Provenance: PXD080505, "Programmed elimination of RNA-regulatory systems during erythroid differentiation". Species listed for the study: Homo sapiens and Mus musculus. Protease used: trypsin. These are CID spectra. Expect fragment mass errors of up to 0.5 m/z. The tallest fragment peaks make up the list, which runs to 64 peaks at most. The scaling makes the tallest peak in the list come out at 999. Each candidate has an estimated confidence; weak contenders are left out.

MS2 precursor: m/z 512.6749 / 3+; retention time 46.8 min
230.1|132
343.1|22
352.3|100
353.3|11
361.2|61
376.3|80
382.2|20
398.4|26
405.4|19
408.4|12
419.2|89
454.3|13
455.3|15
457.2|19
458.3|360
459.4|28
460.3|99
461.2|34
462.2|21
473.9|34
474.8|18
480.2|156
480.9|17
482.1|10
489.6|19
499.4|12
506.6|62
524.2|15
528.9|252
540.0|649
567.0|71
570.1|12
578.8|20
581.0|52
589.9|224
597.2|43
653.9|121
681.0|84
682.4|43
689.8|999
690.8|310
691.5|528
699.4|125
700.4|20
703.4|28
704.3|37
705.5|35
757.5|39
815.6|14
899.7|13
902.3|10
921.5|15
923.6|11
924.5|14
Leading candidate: [+229.1629]-IDK[+229.1629]PILK[+229.1629] + a sodium ion in place of a proton (+21.982 Da) (site open) 0.90
Measured neutral mass: 1535.003 Da
Fragment assignments:
b(1): 343.1
y(1): 376.3
b(3)^2: 419.2
b(2): 480.2
y(5)^2: 528.9
b(6)^2: 581.0
y(6)^2: 597.2
y(4)-NH3: 682.4
y(4): 699.4
y(4)+i: 700.4